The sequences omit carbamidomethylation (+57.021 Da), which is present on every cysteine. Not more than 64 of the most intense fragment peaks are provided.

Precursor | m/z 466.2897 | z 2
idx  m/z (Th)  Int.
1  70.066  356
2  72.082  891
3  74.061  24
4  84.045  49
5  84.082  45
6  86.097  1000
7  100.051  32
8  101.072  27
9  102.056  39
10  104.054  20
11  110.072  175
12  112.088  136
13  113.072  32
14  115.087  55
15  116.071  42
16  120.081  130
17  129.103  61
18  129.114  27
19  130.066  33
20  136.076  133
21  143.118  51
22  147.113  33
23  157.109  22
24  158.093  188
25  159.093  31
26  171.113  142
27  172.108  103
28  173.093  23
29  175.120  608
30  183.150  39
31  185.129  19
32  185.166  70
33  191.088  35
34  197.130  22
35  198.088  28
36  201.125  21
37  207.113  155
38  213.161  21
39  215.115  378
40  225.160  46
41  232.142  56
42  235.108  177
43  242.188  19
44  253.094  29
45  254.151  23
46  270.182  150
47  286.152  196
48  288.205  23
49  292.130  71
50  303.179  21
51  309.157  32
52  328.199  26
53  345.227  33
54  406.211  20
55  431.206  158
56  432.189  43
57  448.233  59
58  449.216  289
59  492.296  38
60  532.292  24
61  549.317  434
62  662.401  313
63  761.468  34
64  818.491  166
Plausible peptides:
1) LGVIGFGLR, 99%
Mods: none
Theoretical neutral mass: 930.5651 Da
Explained intensity: 58%
Cleavages seen: 8 of 8
From protein: Oxidoreductase YteT (yteT, A0ABY3YW95)
Position in protein: 7-15
Measured neutral mass: 930.565 Da
Peak identities: 86.097 imm(L/I), 72.082 imm(V), 175.120 y1, 549.317 y5, 662.401 y6, 158.093 y1-NH3, 818.491 y8, 270.182 b3, 171.113 b2, 112.088 imm(R-NH3), 120.081 imm(F), 185.166 int VI-CO, 143.118 a2, 492.296 y4, 761.468 y7, 345.227 y3, 129.114 imm(R), 328.199 y3-NH3, 532.292 y5-NH3, 288.205 y2, 157.109 y1-H2O, 213.161 int VI, 242.188 a3

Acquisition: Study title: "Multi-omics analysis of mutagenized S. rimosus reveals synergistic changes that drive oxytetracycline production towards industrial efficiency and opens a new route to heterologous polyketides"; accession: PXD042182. The sample comes from Streptomyces rimosus subsp. rimosus. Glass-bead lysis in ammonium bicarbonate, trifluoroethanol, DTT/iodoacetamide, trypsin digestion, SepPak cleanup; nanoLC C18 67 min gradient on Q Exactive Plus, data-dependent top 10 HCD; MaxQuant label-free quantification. Recorded for this sample: material: cells. Digestion enzyme: trypsin. Charge deconvolution was applied to those fragments whose charge was readable.